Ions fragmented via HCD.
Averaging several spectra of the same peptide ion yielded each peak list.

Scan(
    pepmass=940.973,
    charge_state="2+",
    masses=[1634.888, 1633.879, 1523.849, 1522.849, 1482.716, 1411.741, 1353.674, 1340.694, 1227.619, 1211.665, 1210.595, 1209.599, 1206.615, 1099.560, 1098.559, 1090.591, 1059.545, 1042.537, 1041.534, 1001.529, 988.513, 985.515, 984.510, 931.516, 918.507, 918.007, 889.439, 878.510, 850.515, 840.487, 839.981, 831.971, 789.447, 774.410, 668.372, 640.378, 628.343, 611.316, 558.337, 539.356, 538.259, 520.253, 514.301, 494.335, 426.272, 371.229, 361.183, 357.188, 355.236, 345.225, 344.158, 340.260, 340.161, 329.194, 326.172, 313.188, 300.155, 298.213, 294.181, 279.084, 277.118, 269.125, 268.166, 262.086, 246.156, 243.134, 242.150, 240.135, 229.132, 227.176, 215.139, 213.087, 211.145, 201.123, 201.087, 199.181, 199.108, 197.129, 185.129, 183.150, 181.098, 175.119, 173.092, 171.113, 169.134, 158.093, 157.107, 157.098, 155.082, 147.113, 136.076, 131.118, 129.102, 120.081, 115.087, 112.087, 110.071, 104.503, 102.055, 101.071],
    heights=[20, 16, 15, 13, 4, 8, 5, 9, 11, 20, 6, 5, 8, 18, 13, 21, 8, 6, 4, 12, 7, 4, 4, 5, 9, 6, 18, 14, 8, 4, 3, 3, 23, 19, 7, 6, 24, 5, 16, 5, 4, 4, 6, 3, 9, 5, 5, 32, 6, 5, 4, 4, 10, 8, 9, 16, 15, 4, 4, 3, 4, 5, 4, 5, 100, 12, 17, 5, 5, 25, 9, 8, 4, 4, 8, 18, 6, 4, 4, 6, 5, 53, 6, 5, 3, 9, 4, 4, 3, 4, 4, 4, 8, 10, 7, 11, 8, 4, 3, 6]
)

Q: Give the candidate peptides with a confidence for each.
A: IEGVEFFAVN(+0.98)TDAQALR
Probability correct: 98%

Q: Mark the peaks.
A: 175.119 [y1] | 558.337 [y5] | 774.410 [y7] | 889.439 [y8] | 988.513 [y9] | 1059.545 [y10] | 1206.615 [y11] | 1353.674 [y12] | 1482.716 [y13] | 243.134 [b2] | 300.155 [b3] | 157.107 [y1-H2O] | 158.093 [y1-NH3] | 1041.534 [y10-H2O] | 215.139 [a2] | 313.188 [QAL internal] | 101.071 [imm(Q)] | 102.055 [imm(E)] | 112.087 [imm(R-NH3)] | 120.081 [imm(F)]

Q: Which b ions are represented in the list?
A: b2 and b3.

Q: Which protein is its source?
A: Cell division protein FtsZ (ftsZ, P0A9A6), residues 34 to 50.

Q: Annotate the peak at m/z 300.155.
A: What appears at m/z 300.155 is b3, namely the first 3 residues (IEG), charge 1+.

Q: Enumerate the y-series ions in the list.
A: y1, y5, y7, y8, y9, y10, y11, y12 and y13.